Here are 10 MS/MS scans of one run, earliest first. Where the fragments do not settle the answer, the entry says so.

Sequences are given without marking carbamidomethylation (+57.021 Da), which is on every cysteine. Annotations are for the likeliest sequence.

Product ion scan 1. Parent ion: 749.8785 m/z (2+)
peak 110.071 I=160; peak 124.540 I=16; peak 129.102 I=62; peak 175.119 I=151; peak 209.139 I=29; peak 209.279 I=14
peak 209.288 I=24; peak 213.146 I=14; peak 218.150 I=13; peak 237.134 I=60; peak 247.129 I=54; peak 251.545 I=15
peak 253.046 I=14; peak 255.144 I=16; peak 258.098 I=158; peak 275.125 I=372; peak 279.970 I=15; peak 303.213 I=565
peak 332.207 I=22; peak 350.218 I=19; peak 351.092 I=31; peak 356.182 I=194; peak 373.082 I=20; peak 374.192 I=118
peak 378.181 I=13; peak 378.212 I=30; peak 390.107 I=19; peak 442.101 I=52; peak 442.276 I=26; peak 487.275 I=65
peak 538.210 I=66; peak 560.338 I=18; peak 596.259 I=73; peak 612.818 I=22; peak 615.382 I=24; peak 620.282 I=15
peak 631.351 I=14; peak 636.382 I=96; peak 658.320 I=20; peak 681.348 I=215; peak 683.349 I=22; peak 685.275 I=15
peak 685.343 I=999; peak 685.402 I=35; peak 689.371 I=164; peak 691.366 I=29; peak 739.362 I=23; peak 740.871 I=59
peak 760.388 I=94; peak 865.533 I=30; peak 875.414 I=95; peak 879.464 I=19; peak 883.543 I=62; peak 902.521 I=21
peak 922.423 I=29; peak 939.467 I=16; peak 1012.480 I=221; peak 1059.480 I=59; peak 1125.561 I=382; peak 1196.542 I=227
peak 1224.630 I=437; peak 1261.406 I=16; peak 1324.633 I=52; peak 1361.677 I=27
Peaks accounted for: y1 +R 175.119 | y2 +K 303.213 | y5 +NVD 631.351 | y6 +Q[Deamidated] 760.388 | y7 +D 875.414 | y8 +H 1012.480 | y9 +L 1125.561 | y10 +V 1224.630 | y10^2 612.818 | y11 +H 1361.677 | y11^2 681.348 | b2 +HH 275.125 | b3 +V 374.192 | b4 +L 487.275 | b6 +HD 739.362 | b10 1196.542 | b11 +K 1324.633 | b3-18 356.182 | a2 247.129 | precursor-18^2 740.871 | int HV-28 209.139 | int HV 237.134 | int HVL 350.218 | imm. H 110.071
Peptide call: HHVLHDQ[Deamidated]NVDKR
Conf.: confident
Modified residues: deamidation on Q7
Bond coverage: 9 of 11
Measured neutral mass: 1497.742 Da
Residues whose order the peaks leave open: N8-D10

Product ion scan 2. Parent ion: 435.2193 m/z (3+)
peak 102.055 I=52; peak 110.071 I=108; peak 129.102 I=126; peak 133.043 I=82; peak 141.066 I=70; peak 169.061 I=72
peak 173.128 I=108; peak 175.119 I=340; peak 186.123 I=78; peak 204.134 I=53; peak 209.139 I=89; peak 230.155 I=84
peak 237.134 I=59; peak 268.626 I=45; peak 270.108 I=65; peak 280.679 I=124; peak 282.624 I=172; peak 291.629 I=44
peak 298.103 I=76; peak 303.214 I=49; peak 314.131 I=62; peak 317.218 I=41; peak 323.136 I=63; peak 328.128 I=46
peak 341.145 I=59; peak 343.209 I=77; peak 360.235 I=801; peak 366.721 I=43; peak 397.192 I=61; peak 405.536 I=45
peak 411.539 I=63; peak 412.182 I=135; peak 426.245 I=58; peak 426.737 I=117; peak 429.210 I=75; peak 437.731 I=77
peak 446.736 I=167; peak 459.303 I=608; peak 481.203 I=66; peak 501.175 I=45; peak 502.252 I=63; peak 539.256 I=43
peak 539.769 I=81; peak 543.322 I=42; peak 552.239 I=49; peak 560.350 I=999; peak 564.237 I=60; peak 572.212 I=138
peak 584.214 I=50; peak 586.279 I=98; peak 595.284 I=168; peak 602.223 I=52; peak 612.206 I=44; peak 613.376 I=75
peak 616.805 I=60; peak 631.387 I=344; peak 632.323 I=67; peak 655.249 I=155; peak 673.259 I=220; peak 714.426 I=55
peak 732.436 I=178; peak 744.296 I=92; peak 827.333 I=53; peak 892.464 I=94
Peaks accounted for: y1 +R 175.119 | y2 +K 303.214 | y3 +G 360.235 | y4 +V 459.303 | y4^2 230.155 | y5 +T 560.350 | y5^2 280.679 | y6 +A 631.387 | y7 +T 732.436 | y7^2 366.721 | y8 +C 892.464 | y8^2 446.736 | y10^2 +GE 539.769 | y12^2 +AT[Dehydrated] 616.805 | y12^3 411.539 | b5 412.182 | b6 +C 572.212 | b7 +T 673.259 | b8 +A 744.296 | y3-17 343.209 | y5-17 543.322 | y6-18 613.376 | y7-18 714.426 | y8-18^2 437.731 | y9-18^2 502.252 | b7-18 655.249 | b9-18 827.333 | precursor-18^3 429.210 | int T[Dehydrated]G 141.066 | int GK 186.123 | int T[Dehydrated]GE 270.108 | int AT[Dehydrated]GE 341.145 | imm. E 102.055 | imm. C(cam) 133.043
Peptide call: AAT[Dehydrated]GECTATVGKR
Conf.: likely
Not ruled out: AATGE[Dehydrated]CTATVGKR - unlikely
Measured neutral mass: 1302.636 Da

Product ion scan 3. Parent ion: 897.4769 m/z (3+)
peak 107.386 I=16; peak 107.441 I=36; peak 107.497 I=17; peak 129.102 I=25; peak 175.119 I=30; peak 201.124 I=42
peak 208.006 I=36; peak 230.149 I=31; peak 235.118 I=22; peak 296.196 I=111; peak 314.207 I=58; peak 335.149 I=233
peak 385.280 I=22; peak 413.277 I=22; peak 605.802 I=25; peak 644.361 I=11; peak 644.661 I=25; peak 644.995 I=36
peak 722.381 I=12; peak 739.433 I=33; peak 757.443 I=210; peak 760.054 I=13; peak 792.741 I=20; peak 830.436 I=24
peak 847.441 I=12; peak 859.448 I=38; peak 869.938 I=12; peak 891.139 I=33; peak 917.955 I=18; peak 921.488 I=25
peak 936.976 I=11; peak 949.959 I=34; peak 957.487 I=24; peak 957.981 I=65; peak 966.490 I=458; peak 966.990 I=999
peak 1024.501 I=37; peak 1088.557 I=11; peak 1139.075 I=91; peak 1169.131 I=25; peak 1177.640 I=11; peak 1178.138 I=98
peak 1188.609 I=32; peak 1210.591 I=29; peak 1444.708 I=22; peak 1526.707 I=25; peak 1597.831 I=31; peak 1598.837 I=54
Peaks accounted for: y1 +R 175.119 | y2 +C 335.149 | y7 847.441 | y10 +PHE 1210.591 | y10^2 605.802 | y12 +PH 1444.708 | y15^2 +PHR 917.955 | y16^2 +P 966.490 | b2 +IS 201.124 | b3 +L 314.207 | b4 +V 413.277 | b7 +TKD 757.443 | b16^2 921.488 | b21^2 1177.640 | y16-18^2 957.487 | y16-17^2 957.981 | b3-18 296.196 | b7-18 739.433 | b21-17^2 1169.131 | a4 385.280 | precursor-17^3 891.139 | int TK 230.149 | int PH 235.118 | int PPHRPH 722.381 | y16^2 isotope 966.990 | b21^2 isotope 1178.138
Peptide call: ISLVTKDPPHRPHPHELVGKDCR via the M+2 peak
Conf.: probable
Modified residues: only the fixed ones
Bond coverage: 10 of 22
Measured neutral mass: 2689.409 Da (M+2 peak)
Residues whose order the peaks leave open: I1-S2, T5-D7, P9-R11, P12-H13, P14-E16, L17-D21

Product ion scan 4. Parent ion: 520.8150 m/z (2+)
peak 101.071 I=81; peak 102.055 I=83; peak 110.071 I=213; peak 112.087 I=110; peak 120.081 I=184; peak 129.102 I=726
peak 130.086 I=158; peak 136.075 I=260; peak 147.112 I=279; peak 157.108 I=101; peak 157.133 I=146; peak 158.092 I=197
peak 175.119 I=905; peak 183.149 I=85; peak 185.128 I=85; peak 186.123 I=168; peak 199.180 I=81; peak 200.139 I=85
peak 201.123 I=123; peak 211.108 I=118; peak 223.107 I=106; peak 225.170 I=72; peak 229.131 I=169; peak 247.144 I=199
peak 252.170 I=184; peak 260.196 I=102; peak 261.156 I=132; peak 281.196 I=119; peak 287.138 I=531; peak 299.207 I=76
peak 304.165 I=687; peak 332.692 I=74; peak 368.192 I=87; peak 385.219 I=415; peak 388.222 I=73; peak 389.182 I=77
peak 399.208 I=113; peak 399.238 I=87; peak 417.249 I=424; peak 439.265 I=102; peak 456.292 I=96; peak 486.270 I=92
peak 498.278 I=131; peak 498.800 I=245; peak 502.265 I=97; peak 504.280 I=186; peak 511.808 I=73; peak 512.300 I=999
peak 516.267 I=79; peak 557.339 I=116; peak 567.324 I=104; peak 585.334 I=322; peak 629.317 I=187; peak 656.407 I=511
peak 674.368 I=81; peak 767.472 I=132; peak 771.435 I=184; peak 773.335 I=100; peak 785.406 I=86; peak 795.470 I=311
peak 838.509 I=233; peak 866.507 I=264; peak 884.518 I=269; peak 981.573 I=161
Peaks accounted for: y1 +R 175.119 | y4 +PLA 456.292 | y5 +T 557.339 | y6 +V 656.407 | y7 +N[Deamidated] 771.435 | y8 +L 884.518 | b3 +RLN[Deamidated] 385.219 | b5 +VT 585.334 | b7 +PL 795.470 | b8 +A 866.507 | y1-18 157.108 | y1-17 158.092 | y2-17 229.131 | y4-17 439.265 | b3-17 368.192 | b5-18 567.324 | b6-18^2 332.692 | a7 767.472 | a8 838.509 | precursor-18^2 511.808 | precursor-17^2 512.300 | imm. R-17 112.087
Peptide call: RLN[Deamidated]VTPLAR
Conf.: confident
Modified residues: deamidation on N3
Bond coverage: 7 of 8
Measured neutral mass: 1039.615 Da
Residues whose order the peaks leave open: P6-L7

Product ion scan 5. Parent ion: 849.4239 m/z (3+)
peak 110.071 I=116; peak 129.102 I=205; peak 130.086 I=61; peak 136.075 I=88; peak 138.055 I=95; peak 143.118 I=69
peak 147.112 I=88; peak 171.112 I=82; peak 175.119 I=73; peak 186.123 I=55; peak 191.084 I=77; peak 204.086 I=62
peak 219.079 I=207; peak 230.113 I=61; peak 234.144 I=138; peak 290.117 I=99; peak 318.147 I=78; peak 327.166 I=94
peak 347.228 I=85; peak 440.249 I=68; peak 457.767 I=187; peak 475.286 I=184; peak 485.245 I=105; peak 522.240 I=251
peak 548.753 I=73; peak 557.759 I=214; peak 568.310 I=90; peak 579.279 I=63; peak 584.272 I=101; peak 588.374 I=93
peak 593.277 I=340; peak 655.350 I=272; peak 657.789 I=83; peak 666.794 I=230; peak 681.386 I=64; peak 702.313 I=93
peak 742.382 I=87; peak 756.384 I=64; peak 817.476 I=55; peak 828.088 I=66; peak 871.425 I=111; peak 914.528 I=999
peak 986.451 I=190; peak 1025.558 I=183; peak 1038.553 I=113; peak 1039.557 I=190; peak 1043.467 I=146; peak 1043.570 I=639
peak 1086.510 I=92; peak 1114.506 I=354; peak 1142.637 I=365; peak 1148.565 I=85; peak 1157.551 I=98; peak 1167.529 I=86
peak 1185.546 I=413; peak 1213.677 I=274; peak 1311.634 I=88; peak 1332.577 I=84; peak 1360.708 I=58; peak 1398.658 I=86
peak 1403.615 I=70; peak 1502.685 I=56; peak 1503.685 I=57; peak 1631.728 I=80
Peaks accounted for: y1 +K 147.112 | y2 +S 234.144 | y3 +L 347.228 | y4 +Q 475.286 | y5 +I 588.374 | y7 +TQ 817.476 | y8 +P 914.528 | y8^2 457.767 | y9 +E 1043.570 | y10 +V 1142.637 | y11 +A 1213.677 | y12 +M[Oxidation] 1360.708 | b4 485.245 | b6 +GL 655.350 | b7 +S 742.382 | b8 +E 871.425 | b9 +D 986.451 | b10 +G 1043.467 | b10^2 522.240 | b11 +A 1114.506 | b11^2 557.759 | b12 +A 1185.546 | b12^2 593.277 | b13 +M[Oxidation] 1332.577 | b13^2 666.794 | b14 +A 1403.615 | b14^2 702.313 | b15 +V 1502.685 | b16 +E 1631.728 | y1-18 129.102 | y1-17 130.086 | y9-18 1025.558 | b11-18^2 548.753 | b12-18 1167.529 | b12-18^2 584.272 | b13-18^2 657.789 | a11 1086.510 | a12 1157.551 | int GL-28 143.118 | int GL 171.112 | int AM[Oxidation]-28 191.084 | int AM[Oxidation] 219.079 | int TQ 230.113 | int AAM[Oxidation] 290.117 | int M[Oxidation]AV 318.147 | int PTQ 327.166 | int PTQI 440.249 | int PTQIQ 568.310 | b15 isotope 1503.685
Peptide call: RQAEGLSEDGAAM[Oxidation]AVEPTQIQLSK via the M+1 peak
Conf.: confident
Modified residues: oxidation on M13
Bond coverage: 18 of 23
Measured neutral mass: 2545.250 Da (M+1 peak)
Residues whose order the peaks leave open: R1-E4, G5-L6, T18-Q19

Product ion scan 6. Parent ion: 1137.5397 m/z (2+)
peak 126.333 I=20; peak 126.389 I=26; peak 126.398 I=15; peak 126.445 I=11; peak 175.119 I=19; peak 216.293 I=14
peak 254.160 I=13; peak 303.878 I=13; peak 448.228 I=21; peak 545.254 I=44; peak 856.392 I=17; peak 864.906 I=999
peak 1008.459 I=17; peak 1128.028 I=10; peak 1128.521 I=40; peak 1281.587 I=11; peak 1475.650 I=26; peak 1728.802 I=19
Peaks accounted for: y1 +R 175.119 | y3 +SW 448.228 | y12 1475.650 | y14 +PR 1728.802 | y14^2 864.906 | y17^2 +ATD 1008.459 | b5 545.254 | y14-17^2 856.392 | precursor-18^2 1128.028 | precursor-17^2 1128.521 | int PR 254.160
Peptide call: KEATDPRPCEVENAVESWR via the M+1 peak
Conf.: probable
Modified residues: only the fixed ones
Bond coverage: 5 of 18
Measured neutral mass: 2273.065 Da (M+1 peak)
Residues whose order the peaks leave open: K1-E2, A3-D5, P6-R7, P8-E16, S17-W18

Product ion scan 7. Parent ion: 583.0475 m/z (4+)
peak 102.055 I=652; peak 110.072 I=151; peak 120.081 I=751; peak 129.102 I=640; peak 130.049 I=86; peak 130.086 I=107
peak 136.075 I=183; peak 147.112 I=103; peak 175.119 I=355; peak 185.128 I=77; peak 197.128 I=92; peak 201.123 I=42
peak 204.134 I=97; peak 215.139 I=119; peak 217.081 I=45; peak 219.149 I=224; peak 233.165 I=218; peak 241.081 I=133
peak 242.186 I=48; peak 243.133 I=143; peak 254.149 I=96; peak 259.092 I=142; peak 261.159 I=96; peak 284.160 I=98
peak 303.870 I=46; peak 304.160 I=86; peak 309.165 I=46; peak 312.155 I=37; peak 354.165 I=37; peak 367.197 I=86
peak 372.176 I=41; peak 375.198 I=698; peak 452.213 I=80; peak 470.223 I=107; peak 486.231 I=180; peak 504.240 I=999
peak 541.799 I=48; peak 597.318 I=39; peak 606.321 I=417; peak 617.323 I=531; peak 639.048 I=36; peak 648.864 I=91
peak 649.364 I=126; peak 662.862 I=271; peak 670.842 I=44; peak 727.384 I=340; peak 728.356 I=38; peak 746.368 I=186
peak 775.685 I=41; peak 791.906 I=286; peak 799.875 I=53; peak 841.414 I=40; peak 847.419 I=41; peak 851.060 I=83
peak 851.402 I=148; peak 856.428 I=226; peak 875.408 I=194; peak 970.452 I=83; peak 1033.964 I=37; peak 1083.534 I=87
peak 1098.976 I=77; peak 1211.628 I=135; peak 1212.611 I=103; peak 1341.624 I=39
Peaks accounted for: y1 +R 175.119 | y2 +E 304.160 | y3 +A 375.198 | y4 +E 504.240 | y5 +L 617.323 | y5^2 309.165 | y6 +E 746.368 | y7 +E 875.408 | b2 +LK 242.186 | b9^2 541.799 | b10 +E 1211.628 | b10^2 606.321 | b11^2 +L 662.862 | b12^2 +E 727.384 | b13^2 +E 791.906 | b14^2 +E 856.428 | y4-18 486.231 | y6-18 728.356 | b10-18^2 597.318 | b14-18^2 847.419 | int IE-28 215.139 | int EE-18 241.081 | int IE 243.133 | int EE 259.092 | int IEE-18 354.165 | int IEE 372.176 | imm. E 102.055
Peptide call: LKENQARIEELEEELEAER via the M+1 peak
Conf.: confident
Modified residues: none
Bond coverage: 11 of 18
Measured neutral mass: 2328.161 Da (M+1 peak)
Residues whose order the peaks leave open: L1-K2, E3-E9

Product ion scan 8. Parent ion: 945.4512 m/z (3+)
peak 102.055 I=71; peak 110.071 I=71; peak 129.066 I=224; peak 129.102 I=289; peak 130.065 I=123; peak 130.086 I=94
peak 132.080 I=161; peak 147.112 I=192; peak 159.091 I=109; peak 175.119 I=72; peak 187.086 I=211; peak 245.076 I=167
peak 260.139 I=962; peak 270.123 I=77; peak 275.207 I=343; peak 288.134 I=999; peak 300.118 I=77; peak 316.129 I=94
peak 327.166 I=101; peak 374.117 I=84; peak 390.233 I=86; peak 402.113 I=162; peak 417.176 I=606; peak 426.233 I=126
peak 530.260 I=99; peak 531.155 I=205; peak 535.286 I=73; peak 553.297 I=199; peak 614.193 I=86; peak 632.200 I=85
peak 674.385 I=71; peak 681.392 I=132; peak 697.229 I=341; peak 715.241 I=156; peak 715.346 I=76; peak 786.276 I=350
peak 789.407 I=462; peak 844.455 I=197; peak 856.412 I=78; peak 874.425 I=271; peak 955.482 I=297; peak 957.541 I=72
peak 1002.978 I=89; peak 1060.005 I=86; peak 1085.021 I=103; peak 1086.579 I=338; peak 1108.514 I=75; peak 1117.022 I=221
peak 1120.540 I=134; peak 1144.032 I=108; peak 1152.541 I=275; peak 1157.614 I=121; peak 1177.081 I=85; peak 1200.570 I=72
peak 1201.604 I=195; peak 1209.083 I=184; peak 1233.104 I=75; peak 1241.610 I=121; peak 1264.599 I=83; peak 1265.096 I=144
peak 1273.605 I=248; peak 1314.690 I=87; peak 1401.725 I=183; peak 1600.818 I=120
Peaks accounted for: y1 +K 147.112 | y2 +K 275.207 | y3 +D 390.233 | y4 +Y 553.297 | y5 +K 681.392 | y6 +Y 844.455 | y7 +I 957.541 | y8 +E 1086.579 | y9 +D 1201.604 | y10 +I 1314.690 | y11 +S 1401.725 | y13 +AQ 1600.818 | y16^2 +M[Oxidation]QE 1002.978 | y17^2 +N 1060.005 | y18^2 +N 1117.022 | y19^2 +A 1152.541 | y20^2 +L 1209.083 | y21^2 +E 1273.605 | b2 +TW 288.134 | b3 +E 417.176 | b4 +L 530.260 | b6 +AN 715.346 | y1-18 129.102 | y1-17 130.086 | y4-18 535.286 | y18-64^2 1085.021 | y18-17^2 1108.514 | y19-64^2 1120.540 | y19-17^2 1144.032 | y20-64^2 1177.081 | y20-17^2 1200.570 | y21-64^2 1241.610 | y21-18^2 1264.599 | y21-17^2 1265.096 | b2-18 270.123 | a2 260.139 | int DE 245.076 | int WE 316.129 | imm. E 102.055 | imm. W 159.091
Peptide call: TWELANNM[Oxidation]QEAQSIDEIYKYDKK via the M+1 peak
Conf.: confident
Modified residues: oxidation on M8
Bond coverage: 18 of 22
Measured neutral mass: 2833.332 Da (M+1 peak)
Residues whose order the peaks leave open: T1-W2, M8-E10, A11-Q12

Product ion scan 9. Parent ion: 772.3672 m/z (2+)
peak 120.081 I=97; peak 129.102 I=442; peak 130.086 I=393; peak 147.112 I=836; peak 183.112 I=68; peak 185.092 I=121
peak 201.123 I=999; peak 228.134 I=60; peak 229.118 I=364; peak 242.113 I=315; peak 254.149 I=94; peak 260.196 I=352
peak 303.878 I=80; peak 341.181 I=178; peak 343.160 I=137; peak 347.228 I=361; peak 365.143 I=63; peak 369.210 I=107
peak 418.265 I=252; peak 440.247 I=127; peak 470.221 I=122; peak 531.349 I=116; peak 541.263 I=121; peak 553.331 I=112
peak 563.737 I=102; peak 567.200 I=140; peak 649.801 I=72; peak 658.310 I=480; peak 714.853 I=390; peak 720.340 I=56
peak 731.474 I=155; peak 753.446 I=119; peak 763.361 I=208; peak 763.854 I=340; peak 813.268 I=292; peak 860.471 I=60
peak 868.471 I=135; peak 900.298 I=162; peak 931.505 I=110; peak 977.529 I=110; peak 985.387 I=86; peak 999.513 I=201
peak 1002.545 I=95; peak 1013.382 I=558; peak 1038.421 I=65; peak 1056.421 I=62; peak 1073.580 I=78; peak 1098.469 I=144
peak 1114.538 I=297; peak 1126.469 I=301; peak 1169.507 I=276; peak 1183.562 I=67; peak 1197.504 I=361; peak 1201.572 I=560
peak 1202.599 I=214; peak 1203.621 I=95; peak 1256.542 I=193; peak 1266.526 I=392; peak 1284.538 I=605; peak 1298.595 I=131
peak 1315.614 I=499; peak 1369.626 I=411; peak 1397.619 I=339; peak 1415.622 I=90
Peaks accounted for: y1 +K 147.112 | y2 +L 260.196 | y3 +S 347.228 | y4 +A 418.265 | y5 +L 531.349 | y9 977.529 | y10 +D[Cation:Na] 1114.538 | y11 +S 1201.572 | y12 +N 1315.614 | y12^2 658.310 | y13^2 +L 714.853 | b2 +DL 229.118 | b3 +N 343.160 | b5 +SD[Cation:Na] 567.200 | b7 +MD 813.268 | b8 +S 900.298 | b9 +I 1013.382 | b10 +L 1126.469 | b11 +A 1197.504 | b12 +S 1284.538 | b13 +L 1397.619 | y1-18 129.102 | y1-17 130.086 | y11-18 1183.562 | y12-17 1298.595 | y12-17^2 649.801 | b12-18 1266.526 | a2 201.123 | a9 985.387 | a10 1098.469 | a11 1169.507 | a12 1256.542 | a13 1369.626 | precursor-18^2 763.361 | precursor-17^2 763.854 | int LN 228.134
Peptide call: DLNSDMDSILASLK + a sodium ion in place of a proton (+21.982 Da) (site open)
Conf.: probable
Measured neutral mass: 1542.720 Da

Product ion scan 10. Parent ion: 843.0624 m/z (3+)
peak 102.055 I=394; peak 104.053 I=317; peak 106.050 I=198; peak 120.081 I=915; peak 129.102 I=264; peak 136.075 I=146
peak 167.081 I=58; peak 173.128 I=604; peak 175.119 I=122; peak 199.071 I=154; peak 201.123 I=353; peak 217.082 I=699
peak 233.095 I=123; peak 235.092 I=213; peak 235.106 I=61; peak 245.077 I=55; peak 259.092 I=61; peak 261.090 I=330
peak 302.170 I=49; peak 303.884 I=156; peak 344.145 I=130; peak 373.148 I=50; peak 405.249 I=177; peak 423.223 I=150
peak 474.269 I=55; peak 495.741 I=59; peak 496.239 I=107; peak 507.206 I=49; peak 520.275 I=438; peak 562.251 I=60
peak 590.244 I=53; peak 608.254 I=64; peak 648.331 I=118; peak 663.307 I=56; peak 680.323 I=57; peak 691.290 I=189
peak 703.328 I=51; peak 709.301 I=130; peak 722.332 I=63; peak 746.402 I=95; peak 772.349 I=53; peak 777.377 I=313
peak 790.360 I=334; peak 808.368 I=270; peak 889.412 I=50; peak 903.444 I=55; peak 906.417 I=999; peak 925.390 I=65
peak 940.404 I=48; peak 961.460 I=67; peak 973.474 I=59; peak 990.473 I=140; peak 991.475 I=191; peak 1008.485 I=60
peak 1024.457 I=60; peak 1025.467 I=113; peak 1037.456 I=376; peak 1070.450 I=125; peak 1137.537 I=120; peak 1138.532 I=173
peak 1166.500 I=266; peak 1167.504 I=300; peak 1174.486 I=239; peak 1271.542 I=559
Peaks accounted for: y1 +S 106.050 | y2 +E 235.092 | y10 1174.486 | y11 +P 1271.542 | b2 +SL 201.123 | b3 +T 302.170 | b6 +YDE 709.301 | b7 +V 808.368 | b9 +IS 1008.485 | y2-18 217.082 | b5-18 562.251 | b6-18 691.290 | b7-18 790.360 | b8-18 903.444 | b9-18 990.473 | b10-18 1137.537 | a2 173.128 | int EM-28 233.095 | int SF 235.106 | int DE 245.077 | int EE 259.092 | int EM 261.090 | int DEV 344.145 | int PPPL 405.249 | int PPLD 423.223 | int YDEV 507.206 | int PPPLD 520.275 | int PPPLDQ 648.331 | int PPLDQE 680.323 | imm. E 102.055 | imm. M 104.053 | imm. F 120.081 | imm. Y 136.075 | b9-18 isotope 991.475 | b10-18 isotope 1138.532
Peptide call: SLTYDEVISFVPPPLDQEEMES via the M+2 peak
Conf.: probable
Modified residues: none
Bond coverage: 9 of 21
Measured neutral mass: 2526.165 Da (M+2 peak)
Residues whose order the peaks leave open: S1-L2, Y4-E6, I8-S9, F10-V11, P13-M20

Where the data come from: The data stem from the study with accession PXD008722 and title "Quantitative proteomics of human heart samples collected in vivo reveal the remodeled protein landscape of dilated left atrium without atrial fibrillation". Origin (species): Homo sapiens. Recorded for this sample: material: right atrium biopsy; clinical group: mitral valve regurgitation; fraction: 11. The enzyme used for digestion was trypsin. These are HCD spectra acquired on Q Exactive.